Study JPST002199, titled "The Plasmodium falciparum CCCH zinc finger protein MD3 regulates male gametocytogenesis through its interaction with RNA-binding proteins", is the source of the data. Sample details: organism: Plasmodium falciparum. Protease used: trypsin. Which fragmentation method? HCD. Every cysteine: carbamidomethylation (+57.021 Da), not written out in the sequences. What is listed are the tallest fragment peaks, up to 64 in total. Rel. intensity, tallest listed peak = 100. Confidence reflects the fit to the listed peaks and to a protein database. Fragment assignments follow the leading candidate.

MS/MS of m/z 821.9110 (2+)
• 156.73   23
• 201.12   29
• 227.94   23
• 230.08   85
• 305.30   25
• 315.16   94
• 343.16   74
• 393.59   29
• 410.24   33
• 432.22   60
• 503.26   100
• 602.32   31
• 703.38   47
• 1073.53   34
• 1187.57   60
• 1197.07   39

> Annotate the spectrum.
m/z 201.12: int(TV)
m/z 230.08: b3
m/z 315.16: a4
m/z 343.16: b4
m/z 432.22: y4
m/z 503.26: y5
m/z 602.32: y6
m/z 703.38: y7
m/z 1073.53: y10
m/z 1187.57: y11

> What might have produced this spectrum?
{"GGDIINNQQTVAGNNK": "confident, 99%"}

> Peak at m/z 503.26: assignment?
m/z 503.26 represents y5, namely the last 5 residues (AGNNK), charge 1+.

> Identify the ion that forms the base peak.
For m/z 503.26, the assignment is y5: the last 5 residues (AGNNK), charge 1+.

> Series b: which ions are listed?
b3 and b4.